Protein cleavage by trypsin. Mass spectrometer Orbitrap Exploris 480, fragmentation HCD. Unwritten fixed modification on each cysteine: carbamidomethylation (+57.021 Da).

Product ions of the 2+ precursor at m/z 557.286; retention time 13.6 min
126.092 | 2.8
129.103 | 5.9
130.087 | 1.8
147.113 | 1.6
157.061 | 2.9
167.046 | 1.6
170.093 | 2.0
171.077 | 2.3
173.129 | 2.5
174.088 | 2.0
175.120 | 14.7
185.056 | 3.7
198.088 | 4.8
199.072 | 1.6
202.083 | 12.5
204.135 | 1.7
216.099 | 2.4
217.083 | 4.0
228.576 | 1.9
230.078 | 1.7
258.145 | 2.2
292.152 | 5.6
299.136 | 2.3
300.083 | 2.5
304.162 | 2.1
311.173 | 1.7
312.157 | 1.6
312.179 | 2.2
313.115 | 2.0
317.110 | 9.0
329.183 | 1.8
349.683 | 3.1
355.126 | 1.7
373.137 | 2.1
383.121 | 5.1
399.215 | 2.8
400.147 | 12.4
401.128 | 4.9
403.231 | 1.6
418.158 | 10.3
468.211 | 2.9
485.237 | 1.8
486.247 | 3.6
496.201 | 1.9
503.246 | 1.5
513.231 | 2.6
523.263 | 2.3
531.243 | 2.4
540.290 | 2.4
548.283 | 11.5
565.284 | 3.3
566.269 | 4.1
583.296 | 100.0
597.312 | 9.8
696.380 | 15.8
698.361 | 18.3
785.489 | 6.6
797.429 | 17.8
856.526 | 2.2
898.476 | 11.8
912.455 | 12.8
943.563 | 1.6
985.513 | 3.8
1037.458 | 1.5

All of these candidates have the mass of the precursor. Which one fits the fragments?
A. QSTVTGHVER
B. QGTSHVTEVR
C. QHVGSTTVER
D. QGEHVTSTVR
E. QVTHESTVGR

A
The b and y ions that match come to 12 for A, 3 for B, 4 for C, 2 for D and 3 for E.

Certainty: near certain
Annotated peaks: y(1) (175.120) | y(2) (304.162) | y(3) (403.231) | y(4) (540.290) | y(5) (597.312) | y(6) (698.361) | y(6) 2+ (349.683) | y(7) (797.429) | y(7) 2+ (399.215) | y(8) (898.476) | y(9) (985.513) | b(2) (216.099) | y(4)-NH3 (523.263) | b(2)-H2O (198.088) | b(2)-NH3 (199.072) | b(3)-H2O (299.136) | precursor-H2O 2+ (548.283) | int VTG (258.145)